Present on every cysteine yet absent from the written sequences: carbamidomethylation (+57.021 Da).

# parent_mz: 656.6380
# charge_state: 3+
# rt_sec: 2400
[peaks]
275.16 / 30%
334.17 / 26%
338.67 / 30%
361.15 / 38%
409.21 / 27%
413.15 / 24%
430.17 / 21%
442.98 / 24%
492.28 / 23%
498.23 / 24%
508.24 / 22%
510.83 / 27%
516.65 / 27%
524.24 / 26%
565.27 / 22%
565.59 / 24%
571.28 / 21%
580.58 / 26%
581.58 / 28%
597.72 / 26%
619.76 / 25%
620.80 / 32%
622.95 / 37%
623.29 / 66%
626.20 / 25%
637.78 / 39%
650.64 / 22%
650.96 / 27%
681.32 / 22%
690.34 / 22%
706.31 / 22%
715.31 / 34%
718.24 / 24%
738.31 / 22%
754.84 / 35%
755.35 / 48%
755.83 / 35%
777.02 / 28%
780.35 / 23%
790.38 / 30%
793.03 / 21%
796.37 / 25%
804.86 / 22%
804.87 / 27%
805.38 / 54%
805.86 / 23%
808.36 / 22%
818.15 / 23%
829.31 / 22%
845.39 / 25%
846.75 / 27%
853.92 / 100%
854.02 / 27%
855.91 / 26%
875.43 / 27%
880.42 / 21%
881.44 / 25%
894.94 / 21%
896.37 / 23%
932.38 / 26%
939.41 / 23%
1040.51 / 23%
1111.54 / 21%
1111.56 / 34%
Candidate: TCVVMHEALHNHYTQK
Confidence in the match: confident
Not ruled out: none close
PTMs: only the fixed ones | Elemental formula: C84H130N26O25S2 | Calculated mass: 1966.9142 Da | Precursor error: -11.2 ppm | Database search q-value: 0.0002 | Observed mass: 1966.892 Da | Peptide ends: one end was not made by the enzyme | Residues the ladder does not order: M5-H6, L9-H10, Y13-K16
Fragment annotation:
| m/z | ion |
|---|---|
| 338.67 | y5++ |
| 361.15 | b3 |
| 620.80 | y10++ |
| 622.95 | y15+++ |
| 623.29 | y15+++ iso1 |
| 637.78 | b11-H2O++ |
| 650.64 | precursor-H2O+++ |
| 650.96 | precursor-NH3+++ |
| 706.31 | b12-H2O++ |
| 715.31 | b12++ |
| 754.84 | y12++ |
| 755.35 | y12++ iso1 |
| 790.38 | y6 |
| 845.39 | y14-NH3++ |
| 853.92 | y14++ |
| 1040.51 | y8 |
| 1111.56 | y9 |

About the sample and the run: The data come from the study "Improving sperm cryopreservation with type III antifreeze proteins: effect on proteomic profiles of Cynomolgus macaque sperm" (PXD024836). The digestion used trypsin. Instrument | timsTOF Pro.